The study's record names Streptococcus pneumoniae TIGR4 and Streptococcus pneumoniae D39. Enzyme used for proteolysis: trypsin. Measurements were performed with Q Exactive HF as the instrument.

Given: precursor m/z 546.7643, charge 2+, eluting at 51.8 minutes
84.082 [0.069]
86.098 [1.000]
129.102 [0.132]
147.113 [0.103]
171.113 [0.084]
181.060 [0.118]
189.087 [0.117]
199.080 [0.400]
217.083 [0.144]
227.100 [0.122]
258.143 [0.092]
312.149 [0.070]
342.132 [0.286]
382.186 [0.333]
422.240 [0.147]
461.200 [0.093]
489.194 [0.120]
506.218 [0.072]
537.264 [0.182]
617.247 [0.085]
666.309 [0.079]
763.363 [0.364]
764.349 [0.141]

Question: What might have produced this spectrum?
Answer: ESLPEDFQK
Assignment confidence: 0.99

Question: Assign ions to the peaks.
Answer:
m/z 84.082: immonium K-NH3
m/z 86.098: immonium L/I
m/z 129.102: y1-H2O
m/z 147.113: y1
m/z 189.087: a2
m/z 217.083: b2
m/z 258.143: y2-NH3
m/z 342.132: PED internal
m/z 382.186: y6 2+
m/z 422.240: y3
m/z 489.194: PEDF internal
m/z 537.264: y4
m/z 666.309: y5
m/z 763.363: y6

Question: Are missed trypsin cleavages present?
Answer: No.

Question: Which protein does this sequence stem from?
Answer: Acetyl-coenzyme A carboxylase carboxyl transferase subunit beta (accD, P0CC08, Streptococcus pneumoniae), residues 245 to 253.